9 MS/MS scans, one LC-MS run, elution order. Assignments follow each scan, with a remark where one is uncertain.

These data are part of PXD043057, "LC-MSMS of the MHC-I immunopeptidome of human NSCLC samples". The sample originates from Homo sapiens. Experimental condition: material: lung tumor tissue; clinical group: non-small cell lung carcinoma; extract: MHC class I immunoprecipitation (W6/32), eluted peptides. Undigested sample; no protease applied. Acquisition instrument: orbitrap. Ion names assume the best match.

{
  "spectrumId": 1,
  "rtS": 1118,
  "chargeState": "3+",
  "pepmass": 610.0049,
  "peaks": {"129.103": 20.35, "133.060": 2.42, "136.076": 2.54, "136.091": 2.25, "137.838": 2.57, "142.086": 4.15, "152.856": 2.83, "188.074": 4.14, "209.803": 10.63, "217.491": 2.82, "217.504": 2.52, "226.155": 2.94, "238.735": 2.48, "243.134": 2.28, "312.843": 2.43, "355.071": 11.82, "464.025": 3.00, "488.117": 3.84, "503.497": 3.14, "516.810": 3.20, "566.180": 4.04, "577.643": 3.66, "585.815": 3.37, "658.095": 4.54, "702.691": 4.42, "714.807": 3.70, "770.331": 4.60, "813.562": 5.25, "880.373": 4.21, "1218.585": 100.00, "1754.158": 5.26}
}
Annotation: -
Peptide candidates: unassigned
Neutral mass: 1826.993 Da

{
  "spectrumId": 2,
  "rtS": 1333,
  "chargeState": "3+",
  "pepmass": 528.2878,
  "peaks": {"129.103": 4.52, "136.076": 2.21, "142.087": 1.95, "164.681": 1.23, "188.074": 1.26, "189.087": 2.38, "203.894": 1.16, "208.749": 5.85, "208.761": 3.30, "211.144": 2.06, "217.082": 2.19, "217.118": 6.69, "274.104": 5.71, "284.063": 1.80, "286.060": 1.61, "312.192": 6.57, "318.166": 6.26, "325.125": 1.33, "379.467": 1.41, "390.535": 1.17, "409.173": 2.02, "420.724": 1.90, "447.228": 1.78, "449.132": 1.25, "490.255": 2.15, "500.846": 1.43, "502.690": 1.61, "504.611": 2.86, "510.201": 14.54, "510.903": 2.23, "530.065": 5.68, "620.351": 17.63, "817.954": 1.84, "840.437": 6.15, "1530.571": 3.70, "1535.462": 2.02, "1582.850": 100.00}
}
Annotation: -
Peptide candidates: not identified
Neutral mass: 1581.842 Da

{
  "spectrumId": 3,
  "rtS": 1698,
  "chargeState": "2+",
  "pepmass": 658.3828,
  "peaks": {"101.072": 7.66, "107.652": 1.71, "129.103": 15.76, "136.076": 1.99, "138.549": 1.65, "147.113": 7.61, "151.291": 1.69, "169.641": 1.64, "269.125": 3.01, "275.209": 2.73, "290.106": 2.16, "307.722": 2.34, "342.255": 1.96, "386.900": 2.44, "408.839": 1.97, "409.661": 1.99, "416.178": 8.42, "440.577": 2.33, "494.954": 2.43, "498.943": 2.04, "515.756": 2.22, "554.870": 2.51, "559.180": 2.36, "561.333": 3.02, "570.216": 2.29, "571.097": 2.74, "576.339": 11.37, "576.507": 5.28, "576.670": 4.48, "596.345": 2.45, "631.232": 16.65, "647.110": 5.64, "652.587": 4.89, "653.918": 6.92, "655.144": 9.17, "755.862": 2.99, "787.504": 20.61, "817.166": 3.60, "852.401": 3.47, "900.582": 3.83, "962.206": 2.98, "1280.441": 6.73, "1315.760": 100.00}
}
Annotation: -
Peptide candidates: unidentified
Neutral mass: 1314.751 Da

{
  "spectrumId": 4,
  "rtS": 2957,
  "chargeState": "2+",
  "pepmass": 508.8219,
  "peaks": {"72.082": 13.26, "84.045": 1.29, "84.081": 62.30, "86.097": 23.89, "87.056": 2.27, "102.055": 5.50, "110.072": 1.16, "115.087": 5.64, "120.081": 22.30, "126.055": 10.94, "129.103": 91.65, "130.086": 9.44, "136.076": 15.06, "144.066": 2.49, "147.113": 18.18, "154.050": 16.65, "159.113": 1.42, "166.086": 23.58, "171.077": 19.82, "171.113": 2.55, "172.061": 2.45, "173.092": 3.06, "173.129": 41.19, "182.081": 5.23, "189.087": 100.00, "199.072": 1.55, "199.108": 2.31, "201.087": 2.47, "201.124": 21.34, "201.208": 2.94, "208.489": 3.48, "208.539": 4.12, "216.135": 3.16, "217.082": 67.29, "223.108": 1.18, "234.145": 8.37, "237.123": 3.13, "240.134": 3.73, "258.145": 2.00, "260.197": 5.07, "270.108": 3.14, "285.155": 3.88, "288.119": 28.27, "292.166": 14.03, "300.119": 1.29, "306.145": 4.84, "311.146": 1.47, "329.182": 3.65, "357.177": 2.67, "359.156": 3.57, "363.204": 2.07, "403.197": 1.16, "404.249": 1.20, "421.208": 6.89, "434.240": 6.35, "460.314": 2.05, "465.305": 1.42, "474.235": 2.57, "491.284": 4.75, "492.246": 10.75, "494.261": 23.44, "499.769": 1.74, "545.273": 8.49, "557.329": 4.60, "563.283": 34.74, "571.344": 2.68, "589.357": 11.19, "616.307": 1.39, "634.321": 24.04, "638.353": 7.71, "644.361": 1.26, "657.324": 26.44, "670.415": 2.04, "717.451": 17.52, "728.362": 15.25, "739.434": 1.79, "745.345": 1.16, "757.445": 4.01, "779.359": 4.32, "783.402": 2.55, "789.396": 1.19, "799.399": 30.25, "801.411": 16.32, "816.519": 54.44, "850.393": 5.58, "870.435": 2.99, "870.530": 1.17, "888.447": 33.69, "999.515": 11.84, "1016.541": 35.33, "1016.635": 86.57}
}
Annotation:
y1 +K 147.113
y2 +L 260.197
y4 +SI 460.314
b2 +KE 258.145
b5 +VLS 557.329
b6 +S 644.361
b7 +I 757.445
b8 +L 870.530
y1-H2O 129.103
y1-NH3 130.086
b2-H2O 240.134
b7-H2O 739.434
p 1016.635
immonium V 72.082
immonium E-H2O 84.045
immonium K-NH3 84.081
immonium L/I 86.097
immonium E 102.055
Peptide candidates:
1. KEVLSSILK (moderate)
Neutral mass: 1015.629 Da
Further peaks fit a co-eluting peptide: SEAAYKEAF [z=2] - y1 166.086, b2 217.082, y2 237.123, b3 288.119, b4 359.156, y4 494.261, y5 657.324, y6 728.362, b7 779.359, y7 799.399, b8 850.393

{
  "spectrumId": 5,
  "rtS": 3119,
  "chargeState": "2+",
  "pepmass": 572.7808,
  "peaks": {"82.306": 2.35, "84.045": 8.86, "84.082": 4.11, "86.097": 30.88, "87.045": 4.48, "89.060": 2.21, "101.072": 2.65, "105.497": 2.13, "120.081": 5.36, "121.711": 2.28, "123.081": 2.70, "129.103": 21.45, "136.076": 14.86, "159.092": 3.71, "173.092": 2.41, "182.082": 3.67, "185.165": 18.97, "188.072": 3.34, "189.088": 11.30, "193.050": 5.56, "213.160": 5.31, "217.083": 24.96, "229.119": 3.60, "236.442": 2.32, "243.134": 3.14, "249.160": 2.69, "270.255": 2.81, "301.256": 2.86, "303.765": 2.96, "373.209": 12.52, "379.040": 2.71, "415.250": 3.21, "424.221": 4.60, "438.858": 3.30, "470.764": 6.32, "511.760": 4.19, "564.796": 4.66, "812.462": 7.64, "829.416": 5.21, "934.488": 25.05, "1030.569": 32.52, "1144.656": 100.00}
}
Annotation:
y1 +Y 182.082
y3 +NK 424.221
y6 +EYI 829.416
b2 +SE 217.083
a2 189.088
immonium E-H2O 84.045
immonium K-NH3 84.082
immonium L/I 86.097
immonium Y 136.076
Peptide candidates:
1. SEVEYINKY (low)
Neutral mass: 1143.547 Da

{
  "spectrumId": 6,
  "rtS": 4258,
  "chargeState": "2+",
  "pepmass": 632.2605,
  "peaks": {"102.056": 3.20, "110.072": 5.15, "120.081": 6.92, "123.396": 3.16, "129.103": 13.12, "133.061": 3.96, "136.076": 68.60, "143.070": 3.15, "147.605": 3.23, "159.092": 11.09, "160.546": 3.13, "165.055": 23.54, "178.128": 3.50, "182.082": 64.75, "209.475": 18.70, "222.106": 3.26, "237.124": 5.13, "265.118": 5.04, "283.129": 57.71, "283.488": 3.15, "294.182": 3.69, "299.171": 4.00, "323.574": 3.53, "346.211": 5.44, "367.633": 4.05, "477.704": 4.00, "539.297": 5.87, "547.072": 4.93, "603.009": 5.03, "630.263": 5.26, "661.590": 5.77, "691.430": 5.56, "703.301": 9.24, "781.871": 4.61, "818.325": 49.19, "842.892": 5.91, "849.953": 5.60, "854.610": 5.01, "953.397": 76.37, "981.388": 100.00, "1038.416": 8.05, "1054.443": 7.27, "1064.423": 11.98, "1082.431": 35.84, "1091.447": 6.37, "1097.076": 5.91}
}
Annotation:
y1 +Y 182.082
y2 +T 283.129
y8 1091.447
b5 630.263
b7 +MG 818.325
b8 +Y 981.388
b9 +T 1082.431
y2-H2O 265.118
b9-H2O 1064.423
a8 953.397
a9 1054.443
immonium Y 136.076
immonium W 159.092
Peptide candidates:
1. DGWRDMGYTY (high)
Formula: C56H74N14O18S; Share of listed intensity explained: 72%; Cleavages seen: 5 of 9; Species: Homo sapiens; Neutral mass: 1262.506 Da

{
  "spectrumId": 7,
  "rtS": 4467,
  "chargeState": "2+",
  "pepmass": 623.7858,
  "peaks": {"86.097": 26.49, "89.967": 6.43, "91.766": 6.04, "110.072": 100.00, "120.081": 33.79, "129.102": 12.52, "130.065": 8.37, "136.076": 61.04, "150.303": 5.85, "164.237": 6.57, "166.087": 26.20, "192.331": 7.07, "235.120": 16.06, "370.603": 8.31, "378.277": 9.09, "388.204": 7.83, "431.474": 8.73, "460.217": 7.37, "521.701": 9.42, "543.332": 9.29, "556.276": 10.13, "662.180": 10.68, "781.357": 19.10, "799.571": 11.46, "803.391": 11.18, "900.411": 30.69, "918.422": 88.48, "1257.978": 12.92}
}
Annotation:
y1 +F 166.087
b2 +HP 235.120
b7 803.391
b8 +D 918.422
b8-H2O 900.411
immonium L/I 86.097
immonium H 110.072
immonium F 120.081
immonium Y 136.076
Peptide candidates:
1. HPLNHGFDYF (high)
Formula: C60H75N15O15; Share of listed intensity explained: 69%; Cleavages seen: 4 of 9; Species: Homo sapiens; Neutral mass: 1245.557 Da

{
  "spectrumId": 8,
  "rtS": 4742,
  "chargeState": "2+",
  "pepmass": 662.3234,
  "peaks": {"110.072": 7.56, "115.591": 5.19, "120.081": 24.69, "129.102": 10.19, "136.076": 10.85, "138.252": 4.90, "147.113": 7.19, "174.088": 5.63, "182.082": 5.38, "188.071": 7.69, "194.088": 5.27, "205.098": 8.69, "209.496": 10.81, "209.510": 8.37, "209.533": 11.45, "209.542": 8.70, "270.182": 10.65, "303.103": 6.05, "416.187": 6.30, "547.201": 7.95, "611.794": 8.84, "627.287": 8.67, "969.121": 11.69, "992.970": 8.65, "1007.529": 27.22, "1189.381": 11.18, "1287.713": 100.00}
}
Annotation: -
Peptide candidates: no peptide assigned
Neutral mass: 1322.632 Da

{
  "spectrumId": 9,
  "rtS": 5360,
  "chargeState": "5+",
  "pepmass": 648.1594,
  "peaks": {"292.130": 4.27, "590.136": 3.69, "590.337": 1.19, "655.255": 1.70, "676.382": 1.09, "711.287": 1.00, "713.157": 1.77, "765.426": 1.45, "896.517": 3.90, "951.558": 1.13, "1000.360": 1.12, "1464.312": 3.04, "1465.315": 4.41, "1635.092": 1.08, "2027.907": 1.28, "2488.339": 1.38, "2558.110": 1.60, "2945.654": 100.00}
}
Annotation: -
Peptide candidates: none found
Neutral mass: 3235.761 Da